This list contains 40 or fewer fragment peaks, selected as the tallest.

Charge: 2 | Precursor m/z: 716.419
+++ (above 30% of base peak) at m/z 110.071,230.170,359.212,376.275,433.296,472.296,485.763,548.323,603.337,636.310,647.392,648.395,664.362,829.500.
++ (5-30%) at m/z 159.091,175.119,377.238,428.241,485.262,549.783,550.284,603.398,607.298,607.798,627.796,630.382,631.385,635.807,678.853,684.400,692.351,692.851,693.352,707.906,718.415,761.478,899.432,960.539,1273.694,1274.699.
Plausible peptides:
- [+229.1629]-EIMPELNK[+229.1629]	99%
Modified residues: a TMT 6/10/11-plex tag on the N-terminus and a TMT 6/10/11-plex tag on K8 | Share of listed intensity explained: 31% | Cleavages seen: 5 of 7 | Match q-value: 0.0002 | Protein: HTH merR-type domain-containing protein (DQK91_03845, A0A6P1ZL34) | Position in protein: 74-81
What each peak is:
ion	m/z
whole tag	230.170
b(3)	603.337
y(5)	829.500
b(1)	359.212
b(2)	472.296
y(1)	376.275
y(6)	960.539
y(3)	603.398
precursor-NH3++	707.906

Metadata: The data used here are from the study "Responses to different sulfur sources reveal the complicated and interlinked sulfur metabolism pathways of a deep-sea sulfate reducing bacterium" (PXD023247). The sample analysed here came from Oceanidesulfovibrio marinus. Sample conditions: run type: fraction series; strain: CS1; material: cells. Proteins were proteolysed with trypsin. Run on Q Exactive Plus, fragmented with HCD.